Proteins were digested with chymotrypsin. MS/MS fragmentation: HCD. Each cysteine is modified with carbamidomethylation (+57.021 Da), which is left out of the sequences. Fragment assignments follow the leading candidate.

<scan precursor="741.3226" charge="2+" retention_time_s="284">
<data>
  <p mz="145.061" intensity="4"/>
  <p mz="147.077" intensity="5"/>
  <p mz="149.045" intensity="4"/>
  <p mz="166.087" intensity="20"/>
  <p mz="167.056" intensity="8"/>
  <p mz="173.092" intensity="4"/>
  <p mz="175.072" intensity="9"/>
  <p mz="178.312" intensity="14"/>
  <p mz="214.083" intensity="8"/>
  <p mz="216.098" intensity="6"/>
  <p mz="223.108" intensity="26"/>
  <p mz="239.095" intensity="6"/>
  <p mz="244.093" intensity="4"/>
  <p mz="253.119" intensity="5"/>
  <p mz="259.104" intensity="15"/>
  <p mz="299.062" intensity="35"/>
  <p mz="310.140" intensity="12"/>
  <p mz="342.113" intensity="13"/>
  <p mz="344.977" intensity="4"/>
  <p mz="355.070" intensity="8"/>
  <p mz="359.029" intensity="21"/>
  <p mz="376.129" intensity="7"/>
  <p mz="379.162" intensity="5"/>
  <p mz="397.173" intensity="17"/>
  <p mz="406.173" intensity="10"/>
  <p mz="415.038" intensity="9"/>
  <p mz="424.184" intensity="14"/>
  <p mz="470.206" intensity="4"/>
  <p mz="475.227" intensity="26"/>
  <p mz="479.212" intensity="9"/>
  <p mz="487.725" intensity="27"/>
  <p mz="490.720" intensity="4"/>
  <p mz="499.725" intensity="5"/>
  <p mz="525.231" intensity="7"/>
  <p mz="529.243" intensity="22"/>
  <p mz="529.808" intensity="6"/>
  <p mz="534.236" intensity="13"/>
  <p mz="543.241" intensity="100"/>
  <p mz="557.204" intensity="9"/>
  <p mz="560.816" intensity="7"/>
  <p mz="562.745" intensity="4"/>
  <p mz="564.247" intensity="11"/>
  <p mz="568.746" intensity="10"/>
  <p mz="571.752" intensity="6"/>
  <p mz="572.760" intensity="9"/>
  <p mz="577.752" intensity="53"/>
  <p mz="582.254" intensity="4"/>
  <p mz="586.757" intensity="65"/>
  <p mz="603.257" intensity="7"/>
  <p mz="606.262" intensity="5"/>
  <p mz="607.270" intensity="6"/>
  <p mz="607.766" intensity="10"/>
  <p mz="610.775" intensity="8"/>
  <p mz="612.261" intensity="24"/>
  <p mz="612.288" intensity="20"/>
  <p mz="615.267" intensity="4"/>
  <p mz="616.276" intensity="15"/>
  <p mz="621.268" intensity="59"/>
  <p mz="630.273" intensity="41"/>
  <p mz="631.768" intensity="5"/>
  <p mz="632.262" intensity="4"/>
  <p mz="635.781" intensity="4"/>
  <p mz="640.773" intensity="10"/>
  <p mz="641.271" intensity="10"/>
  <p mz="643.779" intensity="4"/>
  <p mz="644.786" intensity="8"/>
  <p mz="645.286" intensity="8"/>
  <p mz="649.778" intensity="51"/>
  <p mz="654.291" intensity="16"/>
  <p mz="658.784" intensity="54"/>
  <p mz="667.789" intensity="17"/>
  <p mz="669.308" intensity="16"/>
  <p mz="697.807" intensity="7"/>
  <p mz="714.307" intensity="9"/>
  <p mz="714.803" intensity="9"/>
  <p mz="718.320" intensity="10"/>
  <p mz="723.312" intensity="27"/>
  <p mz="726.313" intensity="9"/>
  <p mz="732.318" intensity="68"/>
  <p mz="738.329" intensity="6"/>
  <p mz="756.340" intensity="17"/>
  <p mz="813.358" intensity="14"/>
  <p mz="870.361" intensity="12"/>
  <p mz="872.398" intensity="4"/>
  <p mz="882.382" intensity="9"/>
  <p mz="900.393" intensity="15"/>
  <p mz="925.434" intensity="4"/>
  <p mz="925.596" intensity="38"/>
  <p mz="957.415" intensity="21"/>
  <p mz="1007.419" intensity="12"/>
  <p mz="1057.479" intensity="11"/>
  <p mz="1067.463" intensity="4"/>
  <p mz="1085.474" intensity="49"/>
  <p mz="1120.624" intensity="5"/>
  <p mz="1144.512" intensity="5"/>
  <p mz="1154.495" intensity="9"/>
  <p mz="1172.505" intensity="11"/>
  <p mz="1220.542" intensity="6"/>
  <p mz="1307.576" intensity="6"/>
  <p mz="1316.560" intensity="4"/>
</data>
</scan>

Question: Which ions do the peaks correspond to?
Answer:
166.087	y(1) +F
223.108	y(2) +G
310.140	y(3) +S
397.173	y(4) +S
525.231	y(5) +Q
582.254	y(6) +G
726.313	y(8) +GS
870.361	y(10) +GS
1007.419	y(11) +H
1220.542	y(13) +GR
610.775	y(13)(2+)
1307.576	y(14) +S
654.291	y(14)(2+)
697.807	y(15)(2+) +S
175.072	b(2) +SS
475.227	b(5) +SGR
612.288	b(6) +H
669.308	b(7) +G
756.340	b(8) +S
813.358	b(9) +G
900.393	b(10) +S
957.415	b(11) +G
479.212	b(11)(2+)
1085.474	b(12) +Q
543.241	b(12)(2+)
1172.505	b(13) +S
586.757	b(13)(2+)
630.273	b(14)(2+) +S
1316.560	b(15) +G
658.784	b(15)(2+)
379.162	y(4)-18
564.247	y(6)-18
645.286	y(14)-18(2+)
244.093	b(3)-18
738.329	b(8)-18
882.382	b(10)-18
470.206	b(11)-18(2+)
1067.463	b(12)-18
534.236	b(12)-18(2+)
1154.495	b(13)-18
577.752	b(13)-18(2+)
621.268	b(14)-18(2+)
649.778	b(15)-18(2+)
147.077	a(2)
872.398	a(10)
1057.479	a(12)
1144.512	a(13)
732.318	p-18(2+)
145.061	int SG
216.098	int QS

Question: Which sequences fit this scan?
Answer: SSSGRHGSGSGQSSGF, 0.99

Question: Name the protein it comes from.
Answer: Hornerin (HRNR, Q86YZ3), residues 917 to 932.

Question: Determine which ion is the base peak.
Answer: m/z 543.241 represents b(12)(2+), namely the first 12 residues (SSSGRHGSGSGQ), charge 2+.